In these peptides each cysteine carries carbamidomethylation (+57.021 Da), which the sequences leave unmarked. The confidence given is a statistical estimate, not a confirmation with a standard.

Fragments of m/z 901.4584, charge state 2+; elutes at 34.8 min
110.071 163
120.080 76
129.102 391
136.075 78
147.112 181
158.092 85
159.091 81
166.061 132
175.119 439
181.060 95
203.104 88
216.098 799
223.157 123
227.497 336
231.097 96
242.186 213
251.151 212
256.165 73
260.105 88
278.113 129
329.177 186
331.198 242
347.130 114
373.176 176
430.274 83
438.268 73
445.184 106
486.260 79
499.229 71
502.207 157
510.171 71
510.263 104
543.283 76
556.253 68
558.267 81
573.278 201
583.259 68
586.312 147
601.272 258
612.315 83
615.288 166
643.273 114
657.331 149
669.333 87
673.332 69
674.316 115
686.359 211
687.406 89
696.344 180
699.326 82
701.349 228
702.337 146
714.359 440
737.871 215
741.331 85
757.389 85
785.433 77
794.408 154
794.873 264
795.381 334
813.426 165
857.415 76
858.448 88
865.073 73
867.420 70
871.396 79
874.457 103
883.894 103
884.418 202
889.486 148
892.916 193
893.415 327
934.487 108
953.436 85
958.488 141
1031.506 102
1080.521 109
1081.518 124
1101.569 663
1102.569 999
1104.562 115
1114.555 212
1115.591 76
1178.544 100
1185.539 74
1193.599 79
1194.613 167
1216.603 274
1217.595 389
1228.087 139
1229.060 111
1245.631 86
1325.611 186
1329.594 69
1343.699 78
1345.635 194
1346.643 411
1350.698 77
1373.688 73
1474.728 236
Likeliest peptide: SQIKEDPDMASAVAAIR (confidence 99%)
Modifications: none | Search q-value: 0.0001
Peak assignments: 158.09 -> y1-NH3, 175.12 -> y1, 216.10 -> b2, 256.17 -> int AAI, 329.18 -> b3, 430.27 -> y4, 586.31 -> b5, 673.33 -> y13²⁺, 687.41 -> y7, 701.35 -> b6, 889.49 -> y9, 1101.57 -> y11, 1216.60 -> y12, 1345.64 -> y13

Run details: The sample was sourced from Bos taurus. Experimental condition: strain: Holstein; material: rumen epithelium. Digestion protease: trypsin. Data were collected with HCD fragmentation on Q Exactive HF.